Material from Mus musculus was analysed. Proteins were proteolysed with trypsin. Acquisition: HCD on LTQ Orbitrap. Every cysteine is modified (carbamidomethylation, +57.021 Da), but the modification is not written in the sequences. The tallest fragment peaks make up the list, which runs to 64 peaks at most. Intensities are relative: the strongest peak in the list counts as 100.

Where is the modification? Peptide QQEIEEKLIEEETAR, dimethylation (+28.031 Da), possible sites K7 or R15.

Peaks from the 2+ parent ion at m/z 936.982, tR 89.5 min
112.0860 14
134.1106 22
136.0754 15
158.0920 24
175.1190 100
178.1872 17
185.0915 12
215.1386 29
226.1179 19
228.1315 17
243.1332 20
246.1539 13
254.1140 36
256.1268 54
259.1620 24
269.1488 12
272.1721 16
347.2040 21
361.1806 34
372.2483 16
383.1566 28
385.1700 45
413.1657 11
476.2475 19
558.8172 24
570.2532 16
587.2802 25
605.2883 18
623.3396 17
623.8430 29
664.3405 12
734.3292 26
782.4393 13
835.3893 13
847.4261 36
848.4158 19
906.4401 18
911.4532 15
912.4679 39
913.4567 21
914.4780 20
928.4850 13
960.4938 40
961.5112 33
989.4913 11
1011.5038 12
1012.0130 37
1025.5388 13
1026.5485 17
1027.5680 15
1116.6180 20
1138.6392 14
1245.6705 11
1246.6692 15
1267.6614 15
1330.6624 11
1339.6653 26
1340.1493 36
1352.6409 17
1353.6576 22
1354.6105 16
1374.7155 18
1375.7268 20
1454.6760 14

Checked against y1 at 175.1190, y7 at 847.4261 and y8 at 960.4938: K7 fits, no fit for R15. The location is K7: QQEIEEK[Dimethyl]LIEEETAR.

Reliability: good
Ions assigned:
175.1190 y1
960.4938 y8
847.4261 y7
734.3292 y6
587.2802 y5-H2O
558.8172 y9 2+
158.0920 y1-NH3
347.2040 y3
913.4567 b7
1375.7268 y11 M+1
1116.6180 y9
476.2475 y4
605.2883 y5
1374.7155 y11
623.3396 y10 2+
1026.5485 b8
1246.6692 y10 M+1
112.0860 R-NH3 immonium
246.1539 y2
1245.6705 y10